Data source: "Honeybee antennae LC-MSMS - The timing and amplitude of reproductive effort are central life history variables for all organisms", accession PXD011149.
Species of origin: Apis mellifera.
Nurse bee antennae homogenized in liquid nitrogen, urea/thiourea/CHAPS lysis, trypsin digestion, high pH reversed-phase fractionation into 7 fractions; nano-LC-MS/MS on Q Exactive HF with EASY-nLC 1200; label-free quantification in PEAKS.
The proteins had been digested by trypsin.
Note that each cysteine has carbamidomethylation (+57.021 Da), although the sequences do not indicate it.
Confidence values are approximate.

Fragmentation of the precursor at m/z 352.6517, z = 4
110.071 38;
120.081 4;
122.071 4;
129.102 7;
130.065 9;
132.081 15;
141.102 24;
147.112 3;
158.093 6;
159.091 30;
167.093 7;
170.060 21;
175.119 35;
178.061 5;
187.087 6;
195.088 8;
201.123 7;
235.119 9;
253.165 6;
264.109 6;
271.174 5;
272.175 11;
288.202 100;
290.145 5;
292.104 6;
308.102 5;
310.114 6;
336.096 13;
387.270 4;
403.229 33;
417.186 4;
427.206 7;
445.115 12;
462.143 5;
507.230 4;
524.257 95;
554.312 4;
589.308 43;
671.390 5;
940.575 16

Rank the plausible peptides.
WCDLDGHPHDR 0.99

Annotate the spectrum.
175.119 y1 +R
290.145 y2 +D
427.206 y3 +H
524.257 y4 +P
417.186 y7²⁺ +DGH
462.143 b3 +WCD
158.093 y1-NH3
507.230 y4-NH3
310.114 int DGH
110.071 H immonium
159.091 W immonium